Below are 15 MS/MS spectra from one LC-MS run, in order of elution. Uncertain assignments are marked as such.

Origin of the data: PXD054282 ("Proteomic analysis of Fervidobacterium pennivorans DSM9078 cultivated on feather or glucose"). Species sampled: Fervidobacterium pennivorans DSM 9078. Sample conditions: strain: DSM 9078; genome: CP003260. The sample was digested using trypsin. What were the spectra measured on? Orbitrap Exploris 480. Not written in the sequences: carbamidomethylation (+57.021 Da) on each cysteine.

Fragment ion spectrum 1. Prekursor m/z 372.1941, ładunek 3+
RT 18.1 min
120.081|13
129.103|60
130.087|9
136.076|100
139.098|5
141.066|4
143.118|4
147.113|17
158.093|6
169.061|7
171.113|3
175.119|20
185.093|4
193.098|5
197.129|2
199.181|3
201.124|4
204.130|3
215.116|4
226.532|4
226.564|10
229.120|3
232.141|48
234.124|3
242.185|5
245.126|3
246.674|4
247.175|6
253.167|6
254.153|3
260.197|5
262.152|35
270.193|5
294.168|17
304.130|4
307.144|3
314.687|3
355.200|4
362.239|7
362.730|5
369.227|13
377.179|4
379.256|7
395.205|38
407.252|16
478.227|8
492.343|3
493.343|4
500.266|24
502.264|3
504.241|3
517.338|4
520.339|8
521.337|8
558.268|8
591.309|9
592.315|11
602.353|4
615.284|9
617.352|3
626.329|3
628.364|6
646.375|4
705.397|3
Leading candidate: unidentified

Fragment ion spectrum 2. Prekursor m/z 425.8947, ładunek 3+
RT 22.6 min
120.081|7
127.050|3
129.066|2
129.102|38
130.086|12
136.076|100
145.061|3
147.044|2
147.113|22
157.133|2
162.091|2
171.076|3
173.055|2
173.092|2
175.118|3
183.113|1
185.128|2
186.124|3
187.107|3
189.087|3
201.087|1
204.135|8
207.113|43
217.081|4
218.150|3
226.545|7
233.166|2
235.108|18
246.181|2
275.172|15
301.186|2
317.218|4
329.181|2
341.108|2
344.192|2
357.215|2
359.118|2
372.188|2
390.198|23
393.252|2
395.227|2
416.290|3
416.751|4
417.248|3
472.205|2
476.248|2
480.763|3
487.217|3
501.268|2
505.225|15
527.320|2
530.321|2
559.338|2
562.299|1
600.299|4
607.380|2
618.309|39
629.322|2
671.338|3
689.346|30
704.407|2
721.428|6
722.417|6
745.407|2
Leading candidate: TDVSKNHVTFK [uncertain, 50%]
Peak identities: 147.11 y1 | 395.23 y3 | 745.41 y6 | 480.76 y8^2 | 217.08 b2 | 129.10 y1-18 | 130.09 y1-17 | 189.09 a2 | 120.08 immonium F

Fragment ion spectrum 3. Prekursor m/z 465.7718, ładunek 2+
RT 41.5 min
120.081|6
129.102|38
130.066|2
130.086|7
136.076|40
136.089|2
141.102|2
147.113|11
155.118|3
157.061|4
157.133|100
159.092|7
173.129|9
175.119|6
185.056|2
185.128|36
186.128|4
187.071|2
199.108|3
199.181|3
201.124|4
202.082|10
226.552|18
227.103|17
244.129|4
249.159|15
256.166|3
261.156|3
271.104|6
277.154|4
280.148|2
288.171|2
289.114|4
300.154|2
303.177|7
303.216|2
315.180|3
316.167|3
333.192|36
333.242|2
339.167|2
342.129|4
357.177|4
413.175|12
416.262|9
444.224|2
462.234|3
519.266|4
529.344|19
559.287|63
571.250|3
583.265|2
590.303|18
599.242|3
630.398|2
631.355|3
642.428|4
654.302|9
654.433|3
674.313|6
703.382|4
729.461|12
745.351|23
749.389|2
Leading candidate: SNSILLGAR [probable, 90%]
Peak identities: 175.12 y1 | 303.18 y3 | 416.26 y4 | 529.34 y5 | 642.43 y6 | 729.46 y7 | 202.08 b2 | 289.11 b3 | 185.06 b2-17 | 271.10 b3-18

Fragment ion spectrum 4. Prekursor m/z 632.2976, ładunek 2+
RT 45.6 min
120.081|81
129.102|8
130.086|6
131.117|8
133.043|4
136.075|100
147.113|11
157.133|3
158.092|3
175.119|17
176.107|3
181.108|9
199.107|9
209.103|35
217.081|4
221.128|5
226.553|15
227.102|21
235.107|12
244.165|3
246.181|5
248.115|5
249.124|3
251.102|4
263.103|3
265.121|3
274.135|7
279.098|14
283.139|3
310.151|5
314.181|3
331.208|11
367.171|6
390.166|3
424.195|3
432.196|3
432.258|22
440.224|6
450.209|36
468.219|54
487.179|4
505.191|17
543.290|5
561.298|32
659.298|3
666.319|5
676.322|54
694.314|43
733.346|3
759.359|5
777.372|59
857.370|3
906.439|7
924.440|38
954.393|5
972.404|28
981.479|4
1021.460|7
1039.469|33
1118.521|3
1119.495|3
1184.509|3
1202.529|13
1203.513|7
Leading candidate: none found

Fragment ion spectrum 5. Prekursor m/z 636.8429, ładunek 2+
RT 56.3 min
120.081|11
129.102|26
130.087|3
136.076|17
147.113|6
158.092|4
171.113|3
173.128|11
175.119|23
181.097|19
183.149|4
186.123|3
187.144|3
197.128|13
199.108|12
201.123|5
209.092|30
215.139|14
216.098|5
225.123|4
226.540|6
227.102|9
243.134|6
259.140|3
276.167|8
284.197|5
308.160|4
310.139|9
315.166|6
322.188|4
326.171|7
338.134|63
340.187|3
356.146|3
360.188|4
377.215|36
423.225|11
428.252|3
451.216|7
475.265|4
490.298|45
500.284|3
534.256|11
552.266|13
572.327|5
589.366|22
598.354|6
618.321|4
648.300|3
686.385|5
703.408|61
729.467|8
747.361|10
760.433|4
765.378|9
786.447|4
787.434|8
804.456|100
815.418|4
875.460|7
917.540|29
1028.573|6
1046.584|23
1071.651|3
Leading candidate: Q[Deamidated]PELTNVITTR [secure, 99%]
Peak identities: 175.12 y1 | 276.17 y2 | 377.22 y3 | 490.30 y4 | 589.37 y5 | 703.41 y6 | 804.46 y7 | 917.54 y8 | 1046.58 y9 | 572.33 y10^2 | 227.10 b2 | 356.15 b3 | 158.09 y1-17 | 259.14 y2-17 | 360.19 y3-17 | 686.39 y6-17 | 786.45 y7-18 | 787.43 y7-17 | 1028.57 y9-18 | 209.09 b2-18 | 338.13 b3-18 | 451.22 b4-18 | 552.27 b5-18 | 765.38 b7-18 | 199.11 a2 | 187.14 int. LT-28 | 197.13 int. LT-18 | 215.14 int. LT | 216.10 int. TN | 225.12 int. EL-18 | 243.13 int. EL | 315.17 int. TNV | 340.19 int. PEL | 428.25 int. LTNV

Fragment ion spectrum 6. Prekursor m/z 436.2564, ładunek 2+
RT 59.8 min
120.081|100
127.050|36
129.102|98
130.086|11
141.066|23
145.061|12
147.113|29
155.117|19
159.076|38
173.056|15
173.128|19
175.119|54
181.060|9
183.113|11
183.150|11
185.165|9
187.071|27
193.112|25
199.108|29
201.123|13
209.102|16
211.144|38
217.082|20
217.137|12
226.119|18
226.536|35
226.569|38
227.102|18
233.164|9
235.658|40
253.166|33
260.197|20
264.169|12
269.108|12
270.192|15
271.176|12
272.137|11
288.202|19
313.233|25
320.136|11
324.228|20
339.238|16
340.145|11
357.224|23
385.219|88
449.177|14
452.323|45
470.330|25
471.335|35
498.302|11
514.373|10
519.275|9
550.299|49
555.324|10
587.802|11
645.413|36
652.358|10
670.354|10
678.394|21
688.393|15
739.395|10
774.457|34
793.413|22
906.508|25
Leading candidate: PEMLILR [probable, 85%]
Peak identities: 175.12 y1 | 288.20 y2 | 514.37 y4 | 645.41 y5 | 774.46 y6 | 227.10 b2 | 270.19 y2-18 | 271.18 y2-17 | 199.11 a2

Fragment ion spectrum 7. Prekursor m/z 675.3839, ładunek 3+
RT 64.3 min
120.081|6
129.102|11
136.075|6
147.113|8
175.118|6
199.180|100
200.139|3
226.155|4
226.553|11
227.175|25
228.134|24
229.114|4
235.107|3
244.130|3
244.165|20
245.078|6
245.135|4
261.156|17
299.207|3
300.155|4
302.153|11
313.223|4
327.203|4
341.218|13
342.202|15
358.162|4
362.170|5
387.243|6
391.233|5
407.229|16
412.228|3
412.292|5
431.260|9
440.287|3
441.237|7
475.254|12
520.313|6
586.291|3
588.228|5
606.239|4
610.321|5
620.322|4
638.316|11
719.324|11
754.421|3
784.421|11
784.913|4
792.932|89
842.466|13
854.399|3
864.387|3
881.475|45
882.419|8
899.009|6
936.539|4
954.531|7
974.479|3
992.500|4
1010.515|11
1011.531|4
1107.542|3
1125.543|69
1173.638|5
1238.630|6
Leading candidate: GGILVPGTRPAGVFTAGVAQR [favoured, 80%]
Peak identities: 175.12 y1 | 1173.64 y12 | 792.93 y16^2 | 842.47 y17^2 | 899.01 y18^2 | 228.13 b3 | 341.22 b4 | 440.29 b5 | 784.42 y16-17^2 | 200.14 a3 | 313.22 a4 | 412.29 a5 | 412.23 int. PGTR | 120.08 immonium F

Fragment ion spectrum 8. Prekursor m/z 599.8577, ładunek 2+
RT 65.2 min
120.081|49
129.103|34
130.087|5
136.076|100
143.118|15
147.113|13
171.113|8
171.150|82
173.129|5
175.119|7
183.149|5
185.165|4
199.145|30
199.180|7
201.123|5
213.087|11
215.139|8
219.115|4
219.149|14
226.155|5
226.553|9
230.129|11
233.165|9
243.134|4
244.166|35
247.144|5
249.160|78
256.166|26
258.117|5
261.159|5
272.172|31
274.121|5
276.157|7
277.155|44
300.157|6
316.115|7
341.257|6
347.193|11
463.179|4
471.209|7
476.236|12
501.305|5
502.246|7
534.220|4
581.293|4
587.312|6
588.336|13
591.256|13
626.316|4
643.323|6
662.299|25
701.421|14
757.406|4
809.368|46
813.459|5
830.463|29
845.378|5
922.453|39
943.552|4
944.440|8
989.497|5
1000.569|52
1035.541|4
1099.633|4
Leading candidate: VVGIELSSGLPK [secure, 99%]
Peak identities: 147.11 y1 | 244.17 y2 | 501.31 y5 | 588.34 y6 | 701.42 y7 | 830.46 y8 | 943.55 y9 | 1000.57 y10 | 1099.63 y11 | 199.15 b2 | 256.17 b3 | 129.10 y1-18 | 130.09 y1-17 | 226.16 y2-18 | 171.15 a2 | 300.16 int. GIE

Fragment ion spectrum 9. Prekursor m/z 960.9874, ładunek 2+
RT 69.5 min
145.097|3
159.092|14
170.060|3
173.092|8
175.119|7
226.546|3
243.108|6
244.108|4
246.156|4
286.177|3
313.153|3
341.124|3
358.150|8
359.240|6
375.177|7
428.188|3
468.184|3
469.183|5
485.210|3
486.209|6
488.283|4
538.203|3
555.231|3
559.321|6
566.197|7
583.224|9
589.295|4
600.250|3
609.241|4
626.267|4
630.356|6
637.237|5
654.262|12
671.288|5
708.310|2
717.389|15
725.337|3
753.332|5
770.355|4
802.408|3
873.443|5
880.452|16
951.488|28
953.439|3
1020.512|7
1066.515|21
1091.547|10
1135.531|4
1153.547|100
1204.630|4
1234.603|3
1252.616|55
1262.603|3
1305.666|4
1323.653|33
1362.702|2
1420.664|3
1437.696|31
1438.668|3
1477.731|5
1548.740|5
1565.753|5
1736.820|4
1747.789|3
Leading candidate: TALSAN[Deamidated]GTIAFANVNDNVK [probable, 90%]
Peak identities: 589.30 y5 | 802.41 y7 | 873.44 y8 | 1020.51 y9 | 1091.55 y10 | 1204.63 y11 | 1305.67 y12 | 1362.70 y13 | 1477.73 y14 | 173.09 b2 | 286.18 b3 | 145.10 a2

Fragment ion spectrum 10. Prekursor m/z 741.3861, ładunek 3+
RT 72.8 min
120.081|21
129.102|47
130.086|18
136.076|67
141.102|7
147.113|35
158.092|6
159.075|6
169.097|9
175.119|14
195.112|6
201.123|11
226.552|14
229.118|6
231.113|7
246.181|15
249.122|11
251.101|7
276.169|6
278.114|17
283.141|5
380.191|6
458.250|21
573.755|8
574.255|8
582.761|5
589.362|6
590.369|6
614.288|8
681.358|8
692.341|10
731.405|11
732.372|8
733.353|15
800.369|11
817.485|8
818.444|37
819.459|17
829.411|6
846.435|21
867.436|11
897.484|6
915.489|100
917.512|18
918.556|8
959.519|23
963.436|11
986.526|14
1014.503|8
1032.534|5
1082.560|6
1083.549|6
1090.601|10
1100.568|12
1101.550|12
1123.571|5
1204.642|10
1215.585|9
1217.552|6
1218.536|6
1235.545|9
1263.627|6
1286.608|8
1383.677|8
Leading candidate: FKVDNEIIYNAPSSNLLER [secure, 99%]
Peak identities: 175.12 y1 | 731.41 y6 | 818.44 y7 | 915.49 y8 | 458.25 y8^2 | 986.53 y9 | 1100.57 y10 | 1263.63 y11 | 276.17 b2 | 733.35 b6 | 846.44 b7 | 959.52 b8 | 158.09 y1-17 | 897.48 y8-18 | 1082.56 y10-18 | 1083.55 y10-17 | 829.41 b7-17 | 141.10 int. AP-28 | 169.10 int. AP | 278.11 int. YN | 283.14 int. NAP | 120.08 immonium F | 136.08 immonium Y

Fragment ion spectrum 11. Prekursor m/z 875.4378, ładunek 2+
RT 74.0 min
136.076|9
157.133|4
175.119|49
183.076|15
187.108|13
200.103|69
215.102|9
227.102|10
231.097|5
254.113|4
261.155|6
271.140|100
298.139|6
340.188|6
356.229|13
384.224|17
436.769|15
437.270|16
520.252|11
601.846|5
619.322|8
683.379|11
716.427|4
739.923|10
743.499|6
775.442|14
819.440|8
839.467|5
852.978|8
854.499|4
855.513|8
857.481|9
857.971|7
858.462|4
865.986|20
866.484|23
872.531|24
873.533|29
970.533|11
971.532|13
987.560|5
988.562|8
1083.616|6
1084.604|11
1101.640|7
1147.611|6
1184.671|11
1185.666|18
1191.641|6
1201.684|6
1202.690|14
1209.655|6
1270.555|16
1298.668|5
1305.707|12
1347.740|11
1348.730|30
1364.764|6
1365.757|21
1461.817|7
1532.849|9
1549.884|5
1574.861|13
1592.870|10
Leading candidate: DVTESANTLSIVMQNK [probable, 90%]
Peak identities: 261.16 y2 | 520.25 y4 | 619.32 y5 | 819.44 y7 | 1147.61 y10 | 215.10 b2 | 298.14 b3-18 | 187.11 a2

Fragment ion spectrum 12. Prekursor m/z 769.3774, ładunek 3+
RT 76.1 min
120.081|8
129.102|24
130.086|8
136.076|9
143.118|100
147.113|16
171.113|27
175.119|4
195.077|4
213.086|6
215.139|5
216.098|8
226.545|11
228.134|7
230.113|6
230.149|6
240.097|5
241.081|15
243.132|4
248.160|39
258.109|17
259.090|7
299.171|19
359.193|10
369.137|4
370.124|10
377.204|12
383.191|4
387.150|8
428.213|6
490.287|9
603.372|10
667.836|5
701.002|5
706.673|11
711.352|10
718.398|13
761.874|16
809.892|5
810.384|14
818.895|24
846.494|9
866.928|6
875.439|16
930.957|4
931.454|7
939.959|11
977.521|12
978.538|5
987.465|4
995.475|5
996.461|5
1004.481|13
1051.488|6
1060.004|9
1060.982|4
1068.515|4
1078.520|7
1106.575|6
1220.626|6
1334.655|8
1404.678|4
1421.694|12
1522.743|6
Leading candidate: GIQEELNTSNNEMKDLLETK [secure, 99%]
Peak identities: 147.11 y1 | 248.16 y2 | 377.20 y3 | 490.29 y4 | 603.37 y5 | 718.40 y6 | 846.49 y7 | 1106.58 y9 | 1220.63 y10 | 1334.66 y11 | 667.84 y11^2 | 1421.69 y12 | 711.35 y12^2 | 1522.74 y13 | 761.87 y13^2 | 818.90 y14^2 | 875.44 y15^2 | 939.96 y16^2 | 1004.48 y17^2 | 1068.52 y18^2 | 171.11 b2 | 299.17 b3 | 428.21 b4 | 129.10 y1-18 | 130.09 y1-17 | 230.15 y2-18 | 359.19 y3-18 | 1404.68 y12-17 | 809.89 y14-18^2 | 810.38 y14-17^2 | 866.93 y15-17^2 | 930.96 y16-18^2 | 931.45 y16-17^2 | 995.48 y17-18^2 | 1060.00 y18-17^2 | 143.12 a2 | 215.14 int. EL-28 | 216.10 int. NT | 228.13 int. LN | 230.11 int. QE-28 | 240.10 int. QE-18 | 241.08 int. EE-18 | 243.13 int. EL | 258.11 int. QE | 259.09 int. EE | 369.14 int. QEE-18 | 387.15 int. QEE

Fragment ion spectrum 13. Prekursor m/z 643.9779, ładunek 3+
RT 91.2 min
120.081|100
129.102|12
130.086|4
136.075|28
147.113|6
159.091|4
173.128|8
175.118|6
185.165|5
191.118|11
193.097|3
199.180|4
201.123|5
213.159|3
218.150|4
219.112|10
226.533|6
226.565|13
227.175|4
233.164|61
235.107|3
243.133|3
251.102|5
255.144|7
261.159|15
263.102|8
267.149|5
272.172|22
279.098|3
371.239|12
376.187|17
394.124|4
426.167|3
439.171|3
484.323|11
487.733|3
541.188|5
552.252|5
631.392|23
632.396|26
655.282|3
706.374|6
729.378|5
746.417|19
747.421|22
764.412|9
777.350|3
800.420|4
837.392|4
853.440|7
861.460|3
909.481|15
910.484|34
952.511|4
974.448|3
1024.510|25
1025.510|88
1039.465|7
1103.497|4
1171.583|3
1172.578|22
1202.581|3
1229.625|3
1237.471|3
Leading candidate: FAFFGMGGYVFGTDKTGK [probable, 90%]
Peak identities: 147.11 y1 | 706.37 y7 | 853.44 y8 | 952.51 y9 | 1172.58 y11 | 1229.63 y12 | 219.11 b2 | 129.10 y1-18 | 130.09 y1-17 | 552.25 b5-18 | 191.12 a2 | 120.08 immonium F | 136.08 immonium Y

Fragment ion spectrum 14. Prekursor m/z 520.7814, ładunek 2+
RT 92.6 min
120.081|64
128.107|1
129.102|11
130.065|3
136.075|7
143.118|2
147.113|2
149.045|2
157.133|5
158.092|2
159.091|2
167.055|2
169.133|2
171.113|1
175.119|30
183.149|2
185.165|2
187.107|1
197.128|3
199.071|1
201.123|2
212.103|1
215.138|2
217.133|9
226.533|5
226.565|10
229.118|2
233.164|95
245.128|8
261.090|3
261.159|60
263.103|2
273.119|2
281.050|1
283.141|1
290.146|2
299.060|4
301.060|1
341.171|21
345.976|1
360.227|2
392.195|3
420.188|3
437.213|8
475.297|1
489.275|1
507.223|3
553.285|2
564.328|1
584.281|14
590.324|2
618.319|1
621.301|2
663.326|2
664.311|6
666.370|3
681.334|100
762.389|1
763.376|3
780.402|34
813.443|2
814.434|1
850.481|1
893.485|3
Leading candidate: FIVPFFDR [secure, 99%]
Peak identities: 175.12 y1 | 290.15 y2 | 437.21 y3 | 584.28 y4 | 681.33 y5 | 341.17 y5^2 | 780.40 y6 | 893.49 y7 | 261.16 b2 | 360.23 b3 | 158.09 y1-17 | 273.12 y2-17 | 420.19 y3-17 | 663.33 y5-18 | 664.31 y5-17 | 762.39 y6-18 | 763.38 y6-17 | 233.16 a2 | 169.13 int. VP-28 | 197.13 int. VP | 217.13 int. PF-28 | 245.13 int. PF | 263.10 int. FD | 392.20 int. PFF | 507.22 int. PFFD | 120.08 immonium F

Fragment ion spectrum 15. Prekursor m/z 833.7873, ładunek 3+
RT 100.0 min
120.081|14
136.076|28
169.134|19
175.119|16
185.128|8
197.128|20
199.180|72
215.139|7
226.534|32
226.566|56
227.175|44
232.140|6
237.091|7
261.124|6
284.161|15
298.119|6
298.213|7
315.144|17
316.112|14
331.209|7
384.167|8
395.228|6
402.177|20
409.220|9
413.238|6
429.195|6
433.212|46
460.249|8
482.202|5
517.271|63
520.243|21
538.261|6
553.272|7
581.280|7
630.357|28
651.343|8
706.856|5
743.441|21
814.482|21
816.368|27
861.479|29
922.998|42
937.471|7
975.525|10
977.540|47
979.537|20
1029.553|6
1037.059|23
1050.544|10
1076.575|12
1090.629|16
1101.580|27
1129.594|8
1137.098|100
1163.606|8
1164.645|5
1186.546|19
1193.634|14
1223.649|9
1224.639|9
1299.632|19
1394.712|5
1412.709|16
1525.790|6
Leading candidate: unknown